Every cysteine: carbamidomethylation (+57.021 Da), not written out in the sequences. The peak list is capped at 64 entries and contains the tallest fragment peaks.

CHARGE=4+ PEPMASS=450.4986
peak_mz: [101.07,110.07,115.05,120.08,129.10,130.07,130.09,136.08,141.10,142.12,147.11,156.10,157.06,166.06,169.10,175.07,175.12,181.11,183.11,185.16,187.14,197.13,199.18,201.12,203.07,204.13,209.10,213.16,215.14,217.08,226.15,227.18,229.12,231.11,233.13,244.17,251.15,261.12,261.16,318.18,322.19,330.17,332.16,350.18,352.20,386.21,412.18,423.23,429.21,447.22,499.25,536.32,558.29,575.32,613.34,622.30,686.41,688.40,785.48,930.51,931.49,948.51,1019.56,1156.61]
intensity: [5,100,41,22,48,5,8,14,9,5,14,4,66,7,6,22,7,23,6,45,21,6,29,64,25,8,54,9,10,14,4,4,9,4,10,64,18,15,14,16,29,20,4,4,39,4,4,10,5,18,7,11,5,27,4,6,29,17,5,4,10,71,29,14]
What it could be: {"SDIITLHAPYIKENGK": "99%"}
Modified residues: none; Elemental formula: C81H131N21O25; Theoretical neutral mass: 1797.9625 Da; Error: +1.6 ppm; Explained intensity: 44%; Backbone bonds with an ion: 10 of 15; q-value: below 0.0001; Source protein: 4-phosphoerythronate dehydrogenase (pdxB, A0A0B7GX89); Position in protein: 199-214; Order not fixed by the main ion series: S1-D2, I3-L6, A8-P9
Marked peaks: Imm-H = 110.07, y1-H2O = 129.10, y1-NH3 = 130.09, Imm-Y = 136.08, y1 = 147.11, a2 = 175.07, b2 = 203.07, y2 = 204.13, y3 = 318.18, int(LHA) = 322.19, int(TLH) = 352.20, y10^3 = 386.21, int(TLHA) = 423.23, y4-H2O = 429.21, y4 = 447.22, y5-NH3 = 558.29, y5 = 575.32, y6 = 688.40, b9-H2O = 930.51, y8-NH3 = 931.49, b9 = 948.51, y9 = 1019.56, y10 = 1156.61

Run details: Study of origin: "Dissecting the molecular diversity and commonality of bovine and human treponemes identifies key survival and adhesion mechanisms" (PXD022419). Experimental condition: material: cell pellet. Digestion: trypsin. Analysis was carried out on Q Exactive.